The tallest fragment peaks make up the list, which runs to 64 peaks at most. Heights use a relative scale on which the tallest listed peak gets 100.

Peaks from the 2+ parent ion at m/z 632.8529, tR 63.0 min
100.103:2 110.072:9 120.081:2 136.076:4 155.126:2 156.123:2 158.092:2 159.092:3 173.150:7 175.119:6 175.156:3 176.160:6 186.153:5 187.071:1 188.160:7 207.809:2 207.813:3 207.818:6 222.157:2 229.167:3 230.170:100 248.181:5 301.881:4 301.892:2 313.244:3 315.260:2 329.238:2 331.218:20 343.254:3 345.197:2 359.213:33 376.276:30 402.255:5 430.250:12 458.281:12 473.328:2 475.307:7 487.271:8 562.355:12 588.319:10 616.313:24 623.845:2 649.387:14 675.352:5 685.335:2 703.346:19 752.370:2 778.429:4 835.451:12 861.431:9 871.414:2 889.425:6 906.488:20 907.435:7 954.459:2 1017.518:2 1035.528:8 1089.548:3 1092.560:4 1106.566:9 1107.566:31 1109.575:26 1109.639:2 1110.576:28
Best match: (tmt)-EAGESWK(tmt) (almost certain, 99%)
Modifications: a TMT 6/10/11-plex tag on the N-terminus and a TMT 6/10/11-plex tag on K7; Monoisotopic mass: 1263.6865 Da; Mass error: +3.8 ppm; Matched intensity: 60%; Bonds covered: 6 of 6; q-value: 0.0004; Protein match: Ryanodine receptor 2 (Ryr2, E9Q401); Protein positions: 521-527; Organism: Mus musculus; Observed mass: 1263.691 Da
Labelled peaks:
y1: 376.276
y2: 562.355
y3: 649.387
y4: 778.429
y5: 835.451
y6: 906.488
b1: 359.213
b2: 430.250
b3: 487.271
b4: 616.313
b5: 703.346
b6: 889.425
b5-H2O: 685.335
b6-H2O: 871.414
a1: 331.218
a2: 402.255
a4: 588.319
a5: 675.352
a6: 861.431
precursor-H2O^2: 623.845
immonium W: 159.092
whole tag: 230.170

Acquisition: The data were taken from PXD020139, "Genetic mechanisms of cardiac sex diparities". Source species: Mus musculus. The study examines sex differences in mouse heart proteomes across the genetically diverse Collaborative Cross founder strains, in four core genotypes mice separating hormonal from chromosomal effects, and in embryonic day 9.5 hearts. Adult hearts were quantified with TMT 10-plex sets mixing sexes and strains or genotypes; embryonic hearts were analysed label-free. Conditions of this sample: material: heart; mixed conditions: sexes and strains or genotypes in one TMT set; fraction: 3. Cleavage enzyme: trypsin. Instrument and fragmentation method: Q Exactive HF, HCD.